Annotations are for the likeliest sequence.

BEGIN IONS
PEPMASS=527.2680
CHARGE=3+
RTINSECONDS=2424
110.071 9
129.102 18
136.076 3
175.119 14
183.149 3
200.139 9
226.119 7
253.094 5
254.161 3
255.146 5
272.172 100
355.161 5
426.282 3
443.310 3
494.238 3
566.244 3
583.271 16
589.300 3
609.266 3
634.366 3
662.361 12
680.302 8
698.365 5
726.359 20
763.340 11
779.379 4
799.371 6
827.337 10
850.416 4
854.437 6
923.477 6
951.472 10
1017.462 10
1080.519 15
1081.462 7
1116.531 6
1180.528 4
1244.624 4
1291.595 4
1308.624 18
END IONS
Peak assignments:
m/z 110.071: immonium H
m/z 175.119: y(1)
m/z 226.119: int PQ
m/z 253.094: int DH
m/z 254.161: y(2)-H2O
m/z 255.146: y(2)-NH3
m/z 272.172: y(2)
m/z 355.161: int PQE
m/z 583.271: int PQEID
m/z 589.300: b(5)
m/z 662.361: b(6)-CH4SO
m/z 698.365: a(6)
m/z 726.359: b(6)
m/z 854.437: y(7)
m/z 923.477: a(8)
m/z 951.472: b(8)
m/z 1080.519: b(9)
m/z 1244.624: b(11)-CH4SO
m/z 1291.595: b(11)-NH3
m/z 1308.624: b(11)
Candidate sequences: {"KVM[Oxidation]VDHPQEIDPR": "99%"}
Modified residues: oxidation on M3
Elemental formula: C67H110N20O22S
Monoisotopic mass: 1578.7824 Da
Precursor error: -0.2 ppm
Share of listed intensity explained: 69%
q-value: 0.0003

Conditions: enzyme=trypsin. Instrument of acquisition: Orbitrap Exploris 480.